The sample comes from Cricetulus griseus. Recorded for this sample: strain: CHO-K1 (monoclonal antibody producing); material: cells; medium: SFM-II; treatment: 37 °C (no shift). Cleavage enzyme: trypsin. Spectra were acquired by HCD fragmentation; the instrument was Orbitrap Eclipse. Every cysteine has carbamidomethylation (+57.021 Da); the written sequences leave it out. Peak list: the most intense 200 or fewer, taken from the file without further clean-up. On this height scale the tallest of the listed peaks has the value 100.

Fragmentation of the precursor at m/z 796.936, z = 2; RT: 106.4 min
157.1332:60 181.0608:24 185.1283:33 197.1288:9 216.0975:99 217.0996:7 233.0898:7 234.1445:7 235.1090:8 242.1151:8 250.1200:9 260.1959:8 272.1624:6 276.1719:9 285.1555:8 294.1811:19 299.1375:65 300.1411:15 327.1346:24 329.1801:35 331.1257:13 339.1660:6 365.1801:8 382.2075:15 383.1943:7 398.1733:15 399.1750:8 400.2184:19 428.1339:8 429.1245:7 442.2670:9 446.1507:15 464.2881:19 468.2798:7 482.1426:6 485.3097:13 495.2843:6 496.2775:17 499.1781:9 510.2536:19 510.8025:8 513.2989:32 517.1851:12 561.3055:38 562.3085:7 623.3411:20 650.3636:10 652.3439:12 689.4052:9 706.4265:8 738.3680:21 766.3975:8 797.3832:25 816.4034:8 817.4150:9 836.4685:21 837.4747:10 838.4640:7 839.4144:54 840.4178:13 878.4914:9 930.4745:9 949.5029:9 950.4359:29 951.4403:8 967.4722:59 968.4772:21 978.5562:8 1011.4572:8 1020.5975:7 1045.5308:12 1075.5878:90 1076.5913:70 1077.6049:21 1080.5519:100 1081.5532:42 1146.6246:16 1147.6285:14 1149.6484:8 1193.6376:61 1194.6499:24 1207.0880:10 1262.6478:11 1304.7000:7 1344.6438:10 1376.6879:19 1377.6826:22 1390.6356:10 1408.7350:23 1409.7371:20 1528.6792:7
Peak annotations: 294.1811: y2 +FK | 510.2536: y4 +SE | 623.3411: y5 +L | 738.3680: y6 +D | 839.4144: y7 +T | 967.4722: y8 +Q | 1080.5519: y9 +L | 1193.6376: y10 +L | 1408.7350: y12 +SQ | 185.1283: b2 +AI | 272.1624: b3 +S | 400.2184: b4 +Q | 513.2989: b5 +L | 276.1719: y2-H2O | 950.4359: y8-NH3 | 652.3439: y11-H2O²⁺ | 382.2075: b4-H2O | 383.1943: b4-NH3 | 495.2843: b5-H2O | 496.2775: b5-NH3 | 838.4640: b8-NH3 | 157.1332: a2 | 485.3097: a5 | 329.1801: int ISQ | 442.2670: int ISQL | 840.4178: y7 M+1 | 951.4403: y8-NH3 M+1 | 968.4772: y8 M+1 | 1081.5532: y9 M+1 | 1194.6499: y10 M+1 | 1409.7371: y12 M+1
Putative peptide: AISQLLQTDLSEFK
Probability: 90%
Modifications: none
Elemental formula: C71H117N17O24
Monoisotopic mass: 1591.8457 Da
Matched intensity: 46%
Bond coverage: 10 of 13
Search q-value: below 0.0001
Observed mass: 1591.857 Da
Order not shown by the fragments: A1-I2, S11-E12, F13-K14
Probably mixed in: SQDDAPTGGIWGFIK (2+), giving 216.0975: b2 | 260.1959: y2 | 331.1257: b3 | 446.1507: b4 | 464.2881: y4 | 517.1851: b5 | 650.3636: y5 | 1075.5878: y10 | 1146.6246: y11 | 1376.6879: y13